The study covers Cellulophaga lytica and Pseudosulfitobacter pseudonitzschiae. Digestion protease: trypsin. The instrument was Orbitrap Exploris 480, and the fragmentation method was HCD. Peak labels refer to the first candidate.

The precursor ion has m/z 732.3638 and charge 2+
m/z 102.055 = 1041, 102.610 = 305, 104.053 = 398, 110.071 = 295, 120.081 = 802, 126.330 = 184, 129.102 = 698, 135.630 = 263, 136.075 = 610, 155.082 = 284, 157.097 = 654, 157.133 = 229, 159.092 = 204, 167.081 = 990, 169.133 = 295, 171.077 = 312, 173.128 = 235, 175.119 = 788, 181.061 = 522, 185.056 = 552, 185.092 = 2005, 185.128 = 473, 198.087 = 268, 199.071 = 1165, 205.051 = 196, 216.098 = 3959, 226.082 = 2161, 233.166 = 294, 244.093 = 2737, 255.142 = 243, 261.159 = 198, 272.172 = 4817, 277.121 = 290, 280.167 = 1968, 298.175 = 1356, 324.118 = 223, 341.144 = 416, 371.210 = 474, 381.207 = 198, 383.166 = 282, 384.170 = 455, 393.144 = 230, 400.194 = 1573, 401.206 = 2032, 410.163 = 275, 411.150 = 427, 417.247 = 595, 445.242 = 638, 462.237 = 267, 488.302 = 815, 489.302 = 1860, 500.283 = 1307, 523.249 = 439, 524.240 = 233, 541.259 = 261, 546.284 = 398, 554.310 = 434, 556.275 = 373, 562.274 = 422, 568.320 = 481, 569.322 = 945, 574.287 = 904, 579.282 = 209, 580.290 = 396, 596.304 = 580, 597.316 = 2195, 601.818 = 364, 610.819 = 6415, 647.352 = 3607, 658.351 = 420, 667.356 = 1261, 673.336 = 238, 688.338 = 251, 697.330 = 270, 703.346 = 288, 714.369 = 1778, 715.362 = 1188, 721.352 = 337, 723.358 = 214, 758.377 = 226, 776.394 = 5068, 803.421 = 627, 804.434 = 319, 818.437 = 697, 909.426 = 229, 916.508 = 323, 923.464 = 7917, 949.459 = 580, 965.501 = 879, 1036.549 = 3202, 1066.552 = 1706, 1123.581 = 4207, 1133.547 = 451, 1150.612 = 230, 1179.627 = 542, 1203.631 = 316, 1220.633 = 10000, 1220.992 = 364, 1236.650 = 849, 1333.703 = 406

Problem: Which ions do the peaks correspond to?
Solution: 175.119 is y1 +R | 272.172 is y2 +P | 500.283 is y4 +VE | 647.352 is y5 +F | 776.394 is y6 +E | 923.464 is y7 +F | 462.237 is y7^2 | 1036.549 is y8 +L | 1123.581 is y9 +S | 1220.633 is y10 +P | 610.819 is y10^2 | 244.093 is b2 +NE | 341.144 is b3 +P | 541.259 is b5 +SL | 255.142 is y2-NH3 | 758.377 is y6-H2O | 601.818 is y10-H2O^2 | 226.082 is b2-H2O | 324.118 is b3-NH3 | 410.163 is b4-H2O | 411.150 is b4-NH3 | 523.249 is b5-H2O | 524.240 is b5-NH3 | 216.098 is a2 | 723.358 is p-H2O^2 | 157.097 is internal-PS-CO | 167.081 is internal-PS-H2O | 185.092 is internal-PS | 233.166 is internal-LF-CO | 261.159 is internal-LF | 277.121 is internal-FE | 280.167 is internal-PSL-H2O | 298.175 is internal-PSL | 445.242 is internal-PSLF | 574.287 is internal-PSLFE | 721.352 is internal-PSLFEF | 102.055 is imm(E) | 120.081 is imm(F)

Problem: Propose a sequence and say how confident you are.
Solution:
- NEPSLFEFVEPR, secure

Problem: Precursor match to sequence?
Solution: Calculation gives m/z 732.3619, hence an error of +2.6 ppm.

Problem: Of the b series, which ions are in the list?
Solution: b2, b3 and b5.

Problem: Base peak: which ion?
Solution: Ion y10 is the peak at m/z 1220.633: the last 10 residues (PSLFEFVEPR), charge 1+.

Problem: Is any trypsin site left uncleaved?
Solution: No site was missed.